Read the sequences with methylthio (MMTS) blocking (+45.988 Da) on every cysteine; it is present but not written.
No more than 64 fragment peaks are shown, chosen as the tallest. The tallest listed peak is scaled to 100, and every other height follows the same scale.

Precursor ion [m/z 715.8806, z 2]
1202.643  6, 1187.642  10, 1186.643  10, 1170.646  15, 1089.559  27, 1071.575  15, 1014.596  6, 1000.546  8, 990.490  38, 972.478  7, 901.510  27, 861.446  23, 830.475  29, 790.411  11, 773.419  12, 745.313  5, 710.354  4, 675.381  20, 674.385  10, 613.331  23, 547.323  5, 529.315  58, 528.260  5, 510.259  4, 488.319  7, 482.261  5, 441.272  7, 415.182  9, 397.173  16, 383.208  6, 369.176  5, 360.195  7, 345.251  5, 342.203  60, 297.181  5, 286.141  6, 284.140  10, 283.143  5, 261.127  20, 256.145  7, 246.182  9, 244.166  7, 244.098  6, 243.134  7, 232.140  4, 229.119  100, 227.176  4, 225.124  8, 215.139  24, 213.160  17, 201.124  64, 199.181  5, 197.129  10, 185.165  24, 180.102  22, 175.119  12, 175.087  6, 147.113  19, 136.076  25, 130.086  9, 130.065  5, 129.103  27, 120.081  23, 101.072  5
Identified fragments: 229.12 (b2), 201.12 (a2), 342.20 (b3), 529.32 (y4-H2O), 990.49 (y9), 129.10 (y1-H2O), 1089.56 (y10), 185.17 (internal LV-CO), 861.45 (y8), 675.38 (y6), 147.11 (y1), 213.16 (internal LV), 790.41 (y7), 130.09 (y1-NH3), 415.18 (internal VEAD), 246.18 (y2), 972.48 (y9-H2O), 441.27 (b4), 1202.64 (y11), 547.32 (y4), 199.18 (internal IL-CO), 345.25 (y3), 227.18 (internal IL)
Assignment: DILVEADGAW[+15.9949]VVK (prob. 0.90)
Modifications: oxidation on W10; Calculated mass: 1429.7453 Da; Explained intensity: 55%; Bonds covered: 10 of 12; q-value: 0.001; Protein match: Serine/threonine-protein kinase 38-like (STK38L, Q9Y2H1); Precursor neutral mass: 1429.747 Da

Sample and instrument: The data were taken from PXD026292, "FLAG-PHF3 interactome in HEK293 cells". Sampled organism(s): Homo sapiens. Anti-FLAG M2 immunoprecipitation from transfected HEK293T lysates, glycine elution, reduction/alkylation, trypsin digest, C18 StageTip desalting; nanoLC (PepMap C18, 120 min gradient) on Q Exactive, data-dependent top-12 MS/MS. The digest was prepared with trypsin. The peptide ions were fragmented by HCD; the mass spectrometer was Q Exactive.